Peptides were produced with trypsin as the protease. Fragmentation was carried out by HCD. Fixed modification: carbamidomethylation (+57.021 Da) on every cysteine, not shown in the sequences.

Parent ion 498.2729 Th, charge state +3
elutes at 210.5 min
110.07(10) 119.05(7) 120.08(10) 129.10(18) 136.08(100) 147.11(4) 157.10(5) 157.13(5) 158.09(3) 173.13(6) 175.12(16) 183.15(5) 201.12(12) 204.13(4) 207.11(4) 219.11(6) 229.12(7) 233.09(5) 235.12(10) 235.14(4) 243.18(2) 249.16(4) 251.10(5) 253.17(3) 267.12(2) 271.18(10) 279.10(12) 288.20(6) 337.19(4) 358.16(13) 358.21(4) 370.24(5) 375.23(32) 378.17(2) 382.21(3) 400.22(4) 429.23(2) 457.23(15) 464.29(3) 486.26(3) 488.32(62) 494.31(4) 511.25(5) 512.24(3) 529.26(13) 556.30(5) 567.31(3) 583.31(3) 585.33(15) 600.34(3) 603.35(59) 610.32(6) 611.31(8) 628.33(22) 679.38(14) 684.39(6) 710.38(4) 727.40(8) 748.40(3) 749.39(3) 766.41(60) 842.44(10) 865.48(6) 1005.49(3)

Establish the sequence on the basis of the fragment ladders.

Precursor m/z 498.2729, charge 3+, neutral mass 1491.797 Da.

Take water plus a proton (19.018) as the start and read the y series from the C-terminus:
y1 175.12: +156.10 = R
y2 288.20: +113.08 = L/I
y3 375.23: +87.03 = S
y4 488.32: +113.09 = L/I
y5 603.35: +115.03 = D
y6 766.41: +163.06 = Y
y7 865.48: +99.07 = V
From the final y ion to the full peptide (MH+): 627.32 = an unread stretch

Series: b; read from: N-terminus; start: a proton (1.007):
b? 271.18: +270.17 = an unread stretch
b? 400.22: +129.04 = E
b? 529.26: +129.04 = E
b? 628.33: +99.07 = V
b? 727.40: +99.07 = V
b? 1005.49: +278.09 = tentatively D + Y, or F + M, or M + M(+15.99), order unknown

Partial sequence: [270.17 Da]EEVVYDLSLR. Mass does not tell L from I, so L stands for either.

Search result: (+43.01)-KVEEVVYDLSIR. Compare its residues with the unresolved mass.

The gap of 270.17 is (+43.01)-KV, calculated 270.169.
Total: 1491.793 Da calculated, 1491.797 Da from the precursor.

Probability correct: 99%
Assigned peaks: immonium Y (136.08); y1-NH3 (158.09); internal LS-CO (173.13); y1 (175.12); internal LS (201.12); internal VE (229.12); a2 (243.18); internal YD-CO (251.10); b2-H2O (253.17); b2 (271.18); internal YD (279.10); y2 (288.20); internal VEE (358.16); y3-NH3 (358.21); y3 (375.23); internal VYD (378.17); b3-H2O (382.21); b3 (400.22); internal DLSI (429.23); internal VEEV (457.23); y4 (488.32); b4-H2O (511.25); b4-NH3 (512.24); b4 (529.26); a5 (600.34); y5 (603.35); b5-H2O (610.32); b5-NH3 (611.31); b5 (628.33); b6-NH3 (710.38); b6 (727.40); y6-H2O (748.40); y6 (766.41); y7 (865.48); b8 (1005.49)